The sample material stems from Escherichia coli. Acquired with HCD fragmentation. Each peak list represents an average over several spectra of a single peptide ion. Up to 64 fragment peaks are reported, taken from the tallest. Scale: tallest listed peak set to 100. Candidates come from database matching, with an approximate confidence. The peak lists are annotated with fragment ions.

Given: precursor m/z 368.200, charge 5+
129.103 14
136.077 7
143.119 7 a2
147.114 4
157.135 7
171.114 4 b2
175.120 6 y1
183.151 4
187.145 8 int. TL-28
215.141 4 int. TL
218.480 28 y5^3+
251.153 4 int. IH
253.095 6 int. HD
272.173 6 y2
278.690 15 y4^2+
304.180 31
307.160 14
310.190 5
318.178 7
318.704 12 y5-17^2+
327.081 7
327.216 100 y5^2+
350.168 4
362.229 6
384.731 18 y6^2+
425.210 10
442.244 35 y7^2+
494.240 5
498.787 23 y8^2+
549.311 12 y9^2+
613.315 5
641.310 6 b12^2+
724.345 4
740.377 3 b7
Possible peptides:
1. VAIHDGFTLDDPKRPR [very strong]
Mods: none; Molecular formula: C81H129N25O24; Monoisotopic mass: 1835.9642 Da; Bonds covered: 9 of 15; Protein's organism: Escherichia coli; Order taken from the database: V1-A2, I3-F7, K13-R14